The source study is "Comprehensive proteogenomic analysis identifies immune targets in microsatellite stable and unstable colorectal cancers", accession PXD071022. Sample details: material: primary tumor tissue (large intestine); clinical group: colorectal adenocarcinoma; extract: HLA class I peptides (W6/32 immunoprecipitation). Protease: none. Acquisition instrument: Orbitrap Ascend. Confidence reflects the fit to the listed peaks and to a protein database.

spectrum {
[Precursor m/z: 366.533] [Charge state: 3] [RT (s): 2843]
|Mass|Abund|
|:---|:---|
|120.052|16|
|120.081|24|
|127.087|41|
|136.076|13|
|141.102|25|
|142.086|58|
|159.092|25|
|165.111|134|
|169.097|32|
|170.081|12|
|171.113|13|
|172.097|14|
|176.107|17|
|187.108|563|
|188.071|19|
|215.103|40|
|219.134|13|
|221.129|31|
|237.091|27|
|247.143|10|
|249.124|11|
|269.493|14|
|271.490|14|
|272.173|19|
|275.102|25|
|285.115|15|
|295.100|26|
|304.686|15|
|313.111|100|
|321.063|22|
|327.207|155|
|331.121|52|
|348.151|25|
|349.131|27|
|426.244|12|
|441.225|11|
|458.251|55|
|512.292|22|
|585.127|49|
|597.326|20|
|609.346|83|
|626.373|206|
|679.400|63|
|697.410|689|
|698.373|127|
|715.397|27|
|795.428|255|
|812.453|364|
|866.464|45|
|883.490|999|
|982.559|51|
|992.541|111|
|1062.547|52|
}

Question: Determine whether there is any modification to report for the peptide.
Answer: No reportable modification.

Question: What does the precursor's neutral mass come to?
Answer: That works out to 1096.577 Da: (m/z − 1.00728) × 3.

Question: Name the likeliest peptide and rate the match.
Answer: {"DVAPTRPRW": 0.99}

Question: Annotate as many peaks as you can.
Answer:
| m/z | ion |
|---|---|
| 141.10 | int(AP-CO) |
| 159.09 | imm(W) |
| 169.10 | int(AP) |
| 171.11 | int(VA) |
| 187.11 | a2 |
| 215.10 | b2 |
| 271.49 | y6^3 |
| 426.24 | int(APTR) |
| 441.23 | y3-NH3 |
| 458.25 | y3 |
| 597.33 | y4-NH3 |
| 698.37 | y5-NH3 |
| 715.40 | y5 |
| 795.43 | y6-NH3 |
| 812.45 | y6 |
| 866.46 | y7-NH3 |
| 883.49 | y7 |
| 982.56 | y8 |